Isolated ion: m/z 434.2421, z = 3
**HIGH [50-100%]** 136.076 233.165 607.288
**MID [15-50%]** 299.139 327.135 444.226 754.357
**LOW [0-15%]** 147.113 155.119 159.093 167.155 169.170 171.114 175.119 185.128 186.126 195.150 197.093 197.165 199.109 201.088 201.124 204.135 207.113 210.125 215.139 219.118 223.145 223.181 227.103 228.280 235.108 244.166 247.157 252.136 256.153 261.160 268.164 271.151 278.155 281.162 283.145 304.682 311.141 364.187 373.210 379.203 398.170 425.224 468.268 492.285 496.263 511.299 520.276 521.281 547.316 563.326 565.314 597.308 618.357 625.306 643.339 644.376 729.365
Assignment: RNPGAELALTMK (prob. 99%)
Error: +5.8 ppm; Backbone bonds with an ion: 9 of 11; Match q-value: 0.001; Source protein: Multiple inositol polyphosphate phosphatase 1 (A0A8R2AR02); Location: 70-81; Species: Bombyx mori; Order taken from the database: R1-N2, P3-G4
What each peak is:
147.11,y1
271.15,b2
278.16,y2
379.20,y3
425.22,b4
468.27,a5
492.29,y4
496.26,b5
563.33,y5
597.31,a6
607.29,b6-H2O
625.31,b6

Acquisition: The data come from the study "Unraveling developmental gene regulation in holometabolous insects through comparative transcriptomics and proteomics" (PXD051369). Species of origin: Bombyx mori. Experimental condition: material: whole animal; time: pupa, day 3 post-pupation; stage: pupa. The protease used was trypsin. Instrument used: Orbitrap Exploris 480. Fragmentation used: HCD.